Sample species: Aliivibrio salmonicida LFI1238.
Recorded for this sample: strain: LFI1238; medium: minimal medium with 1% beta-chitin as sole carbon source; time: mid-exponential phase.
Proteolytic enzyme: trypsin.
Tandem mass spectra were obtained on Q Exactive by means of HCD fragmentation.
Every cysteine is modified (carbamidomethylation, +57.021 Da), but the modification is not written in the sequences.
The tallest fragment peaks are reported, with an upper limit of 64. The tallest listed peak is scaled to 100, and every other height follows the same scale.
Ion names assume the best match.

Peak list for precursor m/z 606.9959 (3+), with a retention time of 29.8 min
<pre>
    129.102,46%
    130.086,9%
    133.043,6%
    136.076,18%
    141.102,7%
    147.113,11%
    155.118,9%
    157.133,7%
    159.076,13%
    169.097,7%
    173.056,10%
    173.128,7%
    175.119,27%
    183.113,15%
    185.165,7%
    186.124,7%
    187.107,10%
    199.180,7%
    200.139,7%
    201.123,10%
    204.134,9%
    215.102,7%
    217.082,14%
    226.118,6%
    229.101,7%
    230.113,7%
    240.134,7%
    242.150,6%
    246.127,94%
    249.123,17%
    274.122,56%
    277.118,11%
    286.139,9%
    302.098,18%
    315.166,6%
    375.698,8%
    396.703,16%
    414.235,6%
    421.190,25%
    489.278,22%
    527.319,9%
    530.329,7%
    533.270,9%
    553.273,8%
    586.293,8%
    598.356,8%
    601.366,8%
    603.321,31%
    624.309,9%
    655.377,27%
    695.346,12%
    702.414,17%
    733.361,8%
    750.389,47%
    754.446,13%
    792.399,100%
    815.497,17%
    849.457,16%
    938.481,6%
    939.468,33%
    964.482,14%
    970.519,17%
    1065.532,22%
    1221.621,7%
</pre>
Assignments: 175.119: y1; 183.113: b2-NH3; 200.139: b2; 242.150: internal-LAG; 286.139: internal-ADV; 315.166: b3; 375.698: y6^2; 414.235: b4; 489.278: y4; 527.319: b5; 533.270: y9^2; 586.293: y5-NH3; 598.356: b6; 603.321: y5; 655.377: b7; 733.361: y6-NH3; 750.389: y6; 754.446: b8; 849.457: y7; 964.482: y8; 970.519: b10; 1065.532: y9; 1221.621: y11
Rank 1: KADVLAGVTDVFNGKER (0.99)
Modifications: none; Molecular formula: C79H131N23O26; Mass error: +1.3 ppm; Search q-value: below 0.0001; Organism: Aliivibrio salmonicida; Measured neutral mass: 1817.966 Da; Stretches of unproven order: K1-A2, G14-E16